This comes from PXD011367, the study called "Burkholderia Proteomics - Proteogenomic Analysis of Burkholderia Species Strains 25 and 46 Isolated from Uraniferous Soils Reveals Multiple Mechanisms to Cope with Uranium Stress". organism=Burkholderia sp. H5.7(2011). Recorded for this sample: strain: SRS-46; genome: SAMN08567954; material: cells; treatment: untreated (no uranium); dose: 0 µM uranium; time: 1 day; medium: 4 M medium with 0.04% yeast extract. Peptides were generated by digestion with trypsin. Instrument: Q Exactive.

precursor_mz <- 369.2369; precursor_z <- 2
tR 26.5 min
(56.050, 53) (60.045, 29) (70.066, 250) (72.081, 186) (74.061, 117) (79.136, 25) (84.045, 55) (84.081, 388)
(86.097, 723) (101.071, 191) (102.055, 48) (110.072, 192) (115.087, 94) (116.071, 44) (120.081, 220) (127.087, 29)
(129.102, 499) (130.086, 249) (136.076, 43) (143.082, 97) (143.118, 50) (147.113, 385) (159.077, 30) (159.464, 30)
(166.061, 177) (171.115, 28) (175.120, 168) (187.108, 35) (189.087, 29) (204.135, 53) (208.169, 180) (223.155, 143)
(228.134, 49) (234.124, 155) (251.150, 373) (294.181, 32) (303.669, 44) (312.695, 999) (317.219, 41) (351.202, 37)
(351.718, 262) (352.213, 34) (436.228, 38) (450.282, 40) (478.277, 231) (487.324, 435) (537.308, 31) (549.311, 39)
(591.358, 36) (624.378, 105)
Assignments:
- V immonium, 72.081
- K-17 immonium, 84.081
- L/I immonium, 86.097
- H immonium, 110.072
- y1-18, 129.102
- y1-17, 130.086
- y1, 147.113
- a2, 223.155
- b2, 251.150
- y6^2, 312.695
- y3, 317.219
- y5, 487.324
- b6, 591.358
- y6, 624.378
Rank 1: LHAVVAK, 0.50; alternatively HIVAGLK, 0.05; alternatively another sequence or form, 0.45
Observed mass: 736.459 Da